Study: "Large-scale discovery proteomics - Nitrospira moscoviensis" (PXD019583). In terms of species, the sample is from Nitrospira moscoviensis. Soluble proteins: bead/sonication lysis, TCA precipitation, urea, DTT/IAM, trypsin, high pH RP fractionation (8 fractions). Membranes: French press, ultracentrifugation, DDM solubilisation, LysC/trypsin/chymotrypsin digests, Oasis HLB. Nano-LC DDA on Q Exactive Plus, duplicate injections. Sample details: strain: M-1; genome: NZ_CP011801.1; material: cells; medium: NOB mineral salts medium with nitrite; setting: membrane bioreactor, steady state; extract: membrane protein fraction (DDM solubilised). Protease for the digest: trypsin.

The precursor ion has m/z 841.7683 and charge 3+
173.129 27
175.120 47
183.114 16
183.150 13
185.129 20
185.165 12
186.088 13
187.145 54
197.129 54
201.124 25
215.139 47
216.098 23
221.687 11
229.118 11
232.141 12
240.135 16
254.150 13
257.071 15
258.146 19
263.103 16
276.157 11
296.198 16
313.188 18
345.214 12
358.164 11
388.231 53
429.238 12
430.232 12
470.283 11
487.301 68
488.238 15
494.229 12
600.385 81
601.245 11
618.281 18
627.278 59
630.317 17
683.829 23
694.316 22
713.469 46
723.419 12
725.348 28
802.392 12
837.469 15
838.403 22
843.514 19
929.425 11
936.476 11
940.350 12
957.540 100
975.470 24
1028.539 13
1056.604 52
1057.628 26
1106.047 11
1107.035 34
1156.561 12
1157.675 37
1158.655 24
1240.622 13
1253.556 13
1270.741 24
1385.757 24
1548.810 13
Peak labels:
  175.120 y1+ +R
  232.141 y2+ +G
  388.231 y4+ +GV
  487.301 y5+ +V
  600.385 y6+ +L
  713.469 y7+ +I
  957.540 y9+ +DE
  1056.604 y10+ +V
  1270.741 y12+ +LT
  1385.757 y13+ +D
  1548.810 y14+ +Y
  215.139 b2+ +LT
  429.238 b4+ +VD
  838.403 b8+
  975.470 b9+ +H
  488.238 b9++
  1253.556 b11+ +YD
  627.278 b11++
  683.829 b12++ +L
  197.129 b2-H2O+
  296.198 b3-H2O+
  618.281 b11-H2O++
  725.348 b13-H2O++
  187.145 a2+
  173.129 int(TV-CO)
  183.114 int(TV-H2O)
  186.088 int(GQ)
  201.124 int(TV)
  229.118 int(DL)
  313.188 int(VGVG)
  358.164 int(DEI)
Possible peptides:
#1 LTVDSHGQHYDLTVDEILVGVGR - near certain, 99%
Modifications: none; Elemental formula: C110H175N31O37; Monoisotopic mass: 2522.2765 Da; Intensity explained: 66%; Cleavages seen: 15 of 22; Source protein: Putative Mercuric reductase (NITMOv2_1011, A0A0K2G917); Species: Nitrospira moscoviensis; Neutral mass: 2522.283 Da; Residues the ladder does not order: L1-T2, V3-D4, S5-Q8, D15-E16, G20-V21